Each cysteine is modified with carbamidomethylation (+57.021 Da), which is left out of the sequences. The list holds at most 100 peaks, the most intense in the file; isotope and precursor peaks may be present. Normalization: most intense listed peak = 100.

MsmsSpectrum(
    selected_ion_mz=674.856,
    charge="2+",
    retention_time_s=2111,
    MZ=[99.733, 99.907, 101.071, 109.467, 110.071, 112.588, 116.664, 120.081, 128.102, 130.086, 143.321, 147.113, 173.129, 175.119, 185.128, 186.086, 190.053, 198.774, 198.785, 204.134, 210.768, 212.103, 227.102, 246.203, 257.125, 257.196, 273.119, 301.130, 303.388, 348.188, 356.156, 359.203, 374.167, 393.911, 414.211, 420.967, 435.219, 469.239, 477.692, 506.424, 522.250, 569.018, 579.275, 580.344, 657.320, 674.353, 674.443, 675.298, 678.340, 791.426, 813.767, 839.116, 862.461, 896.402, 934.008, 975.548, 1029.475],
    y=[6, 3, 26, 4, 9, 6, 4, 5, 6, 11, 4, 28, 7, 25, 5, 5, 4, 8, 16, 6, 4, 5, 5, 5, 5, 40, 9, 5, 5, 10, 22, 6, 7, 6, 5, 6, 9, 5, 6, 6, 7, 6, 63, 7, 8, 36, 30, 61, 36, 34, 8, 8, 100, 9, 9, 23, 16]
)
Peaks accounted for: 101.071 = immonium Q, 130.086 = y1-NH3, 147.113 = y1, 185.128 = internal IA, 186.086 = internal GQ, 204.134 = y2, 273.119 = b3, 348.188 = y4, 356.156 = b4-H2O, 374.167 = b4, 435.219 = y5, 469.239 = b5-H2O, 522.250 = y6, 579.275 = y7, 678.340 = y8, 791.426 = y9, 862.461 = y10, 975.548 = y11
Match: SGQTIALVGSSGSGK
Confidence: 0.99
Other candidates: nothing close
Mods: none
Monoisotopic mass: 1347.6994 Da
Cleavages seen: 11 of 14
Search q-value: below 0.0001
Residues whose order the peaks leave open: S1-Q3, G12-S13

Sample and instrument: Source species: Schistosoma mansoni. Dissected worm fragments were sonicated, denatured with RapiGest, reduced, alkylated and trypsin-digested; 700 ng of peptides per run were separated over a 90 min gradient on a Q Exactive HF in positive mode with Top16 DDA. Experimental condition: material: esophageal fragment of adult worm; time: adult, 45 days after mouse infection. The proteins had been digested by trypsin. Run on Q Exactive HF.